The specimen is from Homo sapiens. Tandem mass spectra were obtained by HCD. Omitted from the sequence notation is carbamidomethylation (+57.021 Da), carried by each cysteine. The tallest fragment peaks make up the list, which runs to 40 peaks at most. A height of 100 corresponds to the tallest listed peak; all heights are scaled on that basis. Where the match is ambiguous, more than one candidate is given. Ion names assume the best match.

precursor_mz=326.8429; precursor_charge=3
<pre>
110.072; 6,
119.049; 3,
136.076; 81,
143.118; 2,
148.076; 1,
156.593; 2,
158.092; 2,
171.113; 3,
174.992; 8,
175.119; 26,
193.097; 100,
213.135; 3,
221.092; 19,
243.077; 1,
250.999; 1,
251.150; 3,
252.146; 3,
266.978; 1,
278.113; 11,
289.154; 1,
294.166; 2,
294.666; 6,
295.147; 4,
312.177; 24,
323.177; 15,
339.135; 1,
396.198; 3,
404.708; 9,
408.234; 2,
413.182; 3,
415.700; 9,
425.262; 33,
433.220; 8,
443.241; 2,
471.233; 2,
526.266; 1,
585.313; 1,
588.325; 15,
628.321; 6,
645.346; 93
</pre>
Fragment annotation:
int(GY-28)	193.097
y5	645.346
imm. Y	136.076
y3	425.262
y1	175.119
y2	312.177
int(GY)	221.092
y5^2	323.177
y4	588.325
int(GYG)	278.113
y6^2	404.708
y7^2	433.220
y4^2	294.666
imm. H	110.072
y5-17	628.321
y3^2	213.135
b2	171.113
y6-17^2	396.198
int(LH)	251.150
a2	143.118
y3-17	408.234
int(GYLH)	471.233
y2-18	294.166
y1-17	158.092
y2^2	156.593
Candidate sequences: {"IGYGYLHR": "almost certain"}
PTMs: none | Mass error: -1.5 ppm | Intensity explained: 92% | Neutral mass: 977.507 Da | Residues whose order the peaks leave open: none